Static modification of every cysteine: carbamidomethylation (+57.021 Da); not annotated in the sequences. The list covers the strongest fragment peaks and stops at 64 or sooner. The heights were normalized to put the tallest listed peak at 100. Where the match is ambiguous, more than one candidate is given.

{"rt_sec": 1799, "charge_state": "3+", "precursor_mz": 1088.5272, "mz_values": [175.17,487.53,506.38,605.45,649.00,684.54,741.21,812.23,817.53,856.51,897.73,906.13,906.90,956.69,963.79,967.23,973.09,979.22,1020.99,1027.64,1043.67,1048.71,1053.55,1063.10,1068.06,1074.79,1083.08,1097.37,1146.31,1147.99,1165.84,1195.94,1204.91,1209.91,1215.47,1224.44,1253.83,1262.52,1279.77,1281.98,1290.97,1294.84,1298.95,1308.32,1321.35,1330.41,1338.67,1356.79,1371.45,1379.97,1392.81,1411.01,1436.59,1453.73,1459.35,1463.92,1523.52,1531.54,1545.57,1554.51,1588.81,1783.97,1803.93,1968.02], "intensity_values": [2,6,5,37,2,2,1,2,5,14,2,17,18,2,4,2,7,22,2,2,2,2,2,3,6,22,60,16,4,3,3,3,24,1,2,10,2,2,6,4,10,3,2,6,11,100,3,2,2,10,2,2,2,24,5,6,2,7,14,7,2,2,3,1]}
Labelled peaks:
y1	175.17
y4	506.38
y5	605.45
y7	817.53
y8++	487.53
y15++	812.23
y17++	906.13
y18++	963.79
y20++	1048.71
y21++	1097.37
y22++	1147.99
y23++	1204.91
y24++	1262.52
y25++	1290.97
y28+++	979.22
b6	684.54
b8	856.51
b13	1338.67
b14	1453.73
b18	1783.97
b20	1968.02
b23++	1146.31
b24++	1224.44
b26++	1330.41
b27++	1379.97
b30++	1545.57
y11-NH3	1279.77
y12-NH3	1392.81
y26-H2O+++	906.90
b10-H2O	1053.55
b14-NH3	1436.59
b26-H2O++	1321.35
First choice: [Acetyl]-ASEPTRGDNTPGLDTSAAALGHERPDVPAYR 0.99
Modified residues: acetylation on the N-terminus | Formula: C137H215N43O50 | Monoisotopic mass: 3262.5603 Da | Precursor neutral mass: 3262.560 Da | Residues whose order the peaks leave open: A1-E3, P4-R6, G12-L13, T15-S16, A19-L20, G21-E23, P25-D26, P28-Y30

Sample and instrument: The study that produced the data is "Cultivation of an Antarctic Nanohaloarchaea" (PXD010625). Conditions of this sample: run type: fraction series; organism: Candidatus Nanohaloarchaeum antarcticus with Halorubrum lacusprofundi (enrichment co-culture); material: cells (whole cell protein extract); extract: SDS-PAGE gel slice, in-gel trypsin digest; fraction: gel slice 95-175 kDa. Proteins were digested with trypsin. The experiment used Orbitrap Fusion Lumos as its mass spectrometer. Expect fragment mass errors of up to 0.5 m/z.